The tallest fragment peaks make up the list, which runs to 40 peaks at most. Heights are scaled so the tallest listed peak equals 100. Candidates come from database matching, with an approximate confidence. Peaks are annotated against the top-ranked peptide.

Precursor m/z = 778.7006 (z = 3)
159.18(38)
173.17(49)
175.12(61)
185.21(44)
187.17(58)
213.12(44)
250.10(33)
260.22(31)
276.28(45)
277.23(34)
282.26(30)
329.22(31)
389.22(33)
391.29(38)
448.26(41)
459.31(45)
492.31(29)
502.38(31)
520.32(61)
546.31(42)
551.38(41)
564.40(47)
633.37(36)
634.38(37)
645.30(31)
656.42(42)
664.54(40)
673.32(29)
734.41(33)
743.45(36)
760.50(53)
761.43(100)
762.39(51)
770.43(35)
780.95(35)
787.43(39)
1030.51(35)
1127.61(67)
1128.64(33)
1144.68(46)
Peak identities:
y4 459.31
y6 673.32
y7 787.43
y9 1030.51
y10 1127.61
y10 2+ 564.40
b3 391.29
b5 656.42
a2 250.10
imm W 159.18
y10 13C 1128.64
Candidates:
- NYLHQWTC[+47.9847]LPDQNDVIQAK: very low
Precursor neutral mass: 2333.080 Da

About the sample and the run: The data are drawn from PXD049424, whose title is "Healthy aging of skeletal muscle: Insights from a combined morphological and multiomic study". Source organism: Homo sapiens. Recorded for this sample: material: skeletal muscle biopsy; clinical group: healthy (no neuromuscular disorder); extract: whole tissue protein lysate, tryptic digest. The digestion used trypsin. Instrument: Orbitrap Fusion Lumos, HCD. Fragment tolerance: 0.5 m/z.